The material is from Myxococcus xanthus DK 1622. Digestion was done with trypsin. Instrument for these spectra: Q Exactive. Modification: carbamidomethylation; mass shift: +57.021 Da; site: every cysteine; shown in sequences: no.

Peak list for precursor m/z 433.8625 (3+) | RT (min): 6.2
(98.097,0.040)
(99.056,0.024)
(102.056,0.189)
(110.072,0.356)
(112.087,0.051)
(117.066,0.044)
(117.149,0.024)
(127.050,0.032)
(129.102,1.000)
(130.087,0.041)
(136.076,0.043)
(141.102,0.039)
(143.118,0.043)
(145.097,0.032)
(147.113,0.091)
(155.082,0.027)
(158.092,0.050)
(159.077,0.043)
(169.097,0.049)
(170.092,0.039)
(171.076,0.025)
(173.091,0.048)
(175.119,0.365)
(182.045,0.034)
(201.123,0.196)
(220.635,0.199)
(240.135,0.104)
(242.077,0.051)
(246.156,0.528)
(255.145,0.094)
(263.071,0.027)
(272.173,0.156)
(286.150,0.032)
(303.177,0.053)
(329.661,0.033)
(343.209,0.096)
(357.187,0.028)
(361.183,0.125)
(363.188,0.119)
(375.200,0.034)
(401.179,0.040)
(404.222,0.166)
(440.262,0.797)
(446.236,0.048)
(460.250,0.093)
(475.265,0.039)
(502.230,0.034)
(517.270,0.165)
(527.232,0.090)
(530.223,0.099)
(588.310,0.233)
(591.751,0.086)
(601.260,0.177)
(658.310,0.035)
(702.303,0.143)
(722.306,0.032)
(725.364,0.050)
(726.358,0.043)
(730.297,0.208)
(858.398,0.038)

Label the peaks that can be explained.
y1 +R: 175.119
y2 +A: 246.156
y3 +E: 375.200
y4 +A: 446.236
y5 +A: 517.270
y6 +A: 588.310
y7 +H: 725.364
y7^2: 363.188
y1-NH3: 158.092
y3-H2O: 357.187
y6-NH3^2: 286.150
y10-H2O^2: 527.232
y11-H2O^2: 591.751
a2: 201.123
immonium E: 102.056
immonium H: 110.072
immonium R-NH3: 112.087

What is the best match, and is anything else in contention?
VEEGCHAAAEAR (prob. 0.99)
Further peaks fit a co-eluting peptide: AERPASNTATAGR [z=3] - y3 303.177, y4 404.222, y5 475.265, b7 726.358